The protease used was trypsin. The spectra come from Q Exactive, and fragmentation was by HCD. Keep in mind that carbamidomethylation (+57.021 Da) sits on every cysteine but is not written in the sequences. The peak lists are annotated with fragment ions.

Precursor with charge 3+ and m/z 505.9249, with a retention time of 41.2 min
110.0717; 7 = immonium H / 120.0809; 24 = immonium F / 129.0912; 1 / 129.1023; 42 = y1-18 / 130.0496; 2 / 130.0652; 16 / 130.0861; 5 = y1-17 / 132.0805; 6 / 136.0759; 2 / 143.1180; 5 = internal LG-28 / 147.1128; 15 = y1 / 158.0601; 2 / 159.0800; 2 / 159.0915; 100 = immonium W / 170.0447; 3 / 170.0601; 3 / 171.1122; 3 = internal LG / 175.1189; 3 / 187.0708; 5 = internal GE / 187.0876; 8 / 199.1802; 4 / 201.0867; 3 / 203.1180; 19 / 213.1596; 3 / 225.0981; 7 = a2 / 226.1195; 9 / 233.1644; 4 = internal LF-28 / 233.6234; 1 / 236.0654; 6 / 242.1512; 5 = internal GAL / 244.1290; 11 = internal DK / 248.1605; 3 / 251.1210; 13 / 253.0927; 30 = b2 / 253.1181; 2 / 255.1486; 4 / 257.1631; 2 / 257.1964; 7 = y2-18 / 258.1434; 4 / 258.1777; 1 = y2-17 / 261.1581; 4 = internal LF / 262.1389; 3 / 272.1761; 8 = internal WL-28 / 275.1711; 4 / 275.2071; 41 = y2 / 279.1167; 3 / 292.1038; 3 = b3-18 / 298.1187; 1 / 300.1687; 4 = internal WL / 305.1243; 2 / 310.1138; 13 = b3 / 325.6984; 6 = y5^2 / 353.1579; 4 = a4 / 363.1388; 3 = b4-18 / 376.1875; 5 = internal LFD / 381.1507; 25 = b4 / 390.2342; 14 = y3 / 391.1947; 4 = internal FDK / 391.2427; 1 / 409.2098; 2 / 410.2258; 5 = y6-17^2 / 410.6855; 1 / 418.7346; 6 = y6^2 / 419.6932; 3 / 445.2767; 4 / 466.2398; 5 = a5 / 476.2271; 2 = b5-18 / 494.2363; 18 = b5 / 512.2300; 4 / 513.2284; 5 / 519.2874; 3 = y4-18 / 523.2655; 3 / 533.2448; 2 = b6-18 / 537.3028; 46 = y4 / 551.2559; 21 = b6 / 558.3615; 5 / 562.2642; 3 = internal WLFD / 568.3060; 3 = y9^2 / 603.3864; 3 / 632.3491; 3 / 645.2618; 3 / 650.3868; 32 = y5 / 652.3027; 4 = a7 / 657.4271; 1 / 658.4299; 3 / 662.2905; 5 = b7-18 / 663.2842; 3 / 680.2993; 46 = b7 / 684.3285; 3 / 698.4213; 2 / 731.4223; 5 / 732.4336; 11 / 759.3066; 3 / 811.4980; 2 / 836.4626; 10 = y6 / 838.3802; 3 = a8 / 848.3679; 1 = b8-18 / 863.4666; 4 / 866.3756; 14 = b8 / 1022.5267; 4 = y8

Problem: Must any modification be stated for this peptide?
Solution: No reportable modification.

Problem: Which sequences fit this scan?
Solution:
#1 DHGALGEWLFDKK - 0.99
Probably mixed in: HTLCMNVVLGIQK, charge 3, m/z 504.94; its peaks: 275.1711 (y2), 445.2767 (y4), 512.2300 (b4), 558.3615 (y5), 657.4271 (y6)